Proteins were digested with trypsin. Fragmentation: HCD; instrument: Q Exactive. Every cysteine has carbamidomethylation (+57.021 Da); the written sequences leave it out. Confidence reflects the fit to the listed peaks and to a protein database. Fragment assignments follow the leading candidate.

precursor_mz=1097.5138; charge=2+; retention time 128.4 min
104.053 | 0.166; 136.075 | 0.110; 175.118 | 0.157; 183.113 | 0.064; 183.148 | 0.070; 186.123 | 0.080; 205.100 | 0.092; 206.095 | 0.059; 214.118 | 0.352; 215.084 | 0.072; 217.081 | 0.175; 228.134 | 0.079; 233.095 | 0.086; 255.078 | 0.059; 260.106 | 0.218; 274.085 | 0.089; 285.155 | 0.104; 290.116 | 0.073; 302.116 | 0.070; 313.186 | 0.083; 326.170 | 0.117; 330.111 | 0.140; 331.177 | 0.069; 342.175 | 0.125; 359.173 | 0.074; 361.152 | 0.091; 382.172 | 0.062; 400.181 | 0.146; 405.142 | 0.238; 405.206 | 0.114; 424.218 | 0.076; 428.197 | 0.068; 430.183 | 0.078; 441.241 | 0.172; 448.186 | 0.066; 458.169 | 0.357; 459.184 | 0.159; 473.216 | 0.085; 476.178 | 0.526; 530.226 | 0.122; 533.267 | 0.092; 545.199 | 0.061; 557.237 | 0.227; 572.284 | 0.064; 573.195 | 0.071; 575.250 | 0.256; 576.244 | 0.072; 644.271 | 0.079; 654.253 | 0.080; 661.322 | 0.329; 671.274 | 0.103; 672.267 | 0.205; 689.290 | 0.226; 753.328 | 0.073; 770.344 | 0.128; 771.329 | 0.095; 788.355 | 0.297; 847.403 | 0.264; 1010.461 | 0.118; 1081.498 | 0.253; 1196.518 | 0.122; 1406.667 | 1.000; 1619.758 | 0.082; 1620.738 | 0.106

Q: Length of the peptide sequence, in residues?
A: 20 residues in total.

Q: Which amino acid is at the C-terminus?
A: It is arginine (R).

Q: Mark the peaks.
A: 175.12 (y1 +R) | 405.21 (y3 +TE) | 533.27 (y4 +Q) | 661.32 (y6 +GA) | 847.40 (y7 +W) | 1010.46 (y8 +Y) | 1081.50 (y9 +A) | 1196.52 (y10 +D) | 1406.67 (y12 +PI) | 1619.76 (y14 +NV) | 217.08 (b2 +DT) | 405.14 (b4 +MG) | 476.18 (b5 +A) | 575.25 (b6 +V) | 689.29 (b7 +N) | 788.36 (b8 +V) | 330.11 (b3-H2O) | 458.17 (b5-H2O) | 557.24 (b6-H2O) | 671.27 (b7-H2O) | 672.27 (b7-NH3) | 770.34 (b8-H2O) | 771.33 (b8-NH3) | 448.19 (a5) | 186.12 (VN-CO internal) | 205.10 (TM-CO internal) | 214.12 (VN internal) | 215.08 (TM-H2O internal) | 228.13 (GAV internal) | 233.10 (TM internal) | 260.11 (MGA internal) | 285.16 (AVN internal) | 290.12 (TMG internal) | 313.19 (VNV internal) | 326.17 (PID internal) | 342.18 (GAVN internal) | 359.17 (MGAV internal) | 361.15 (TMGA internal) | 104.05 (imm. M) | 136.08 (imm. Y)

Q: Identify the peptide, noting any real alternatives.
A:
1. DTMGAVNVPIDAYWGAQTER (prob. 99%)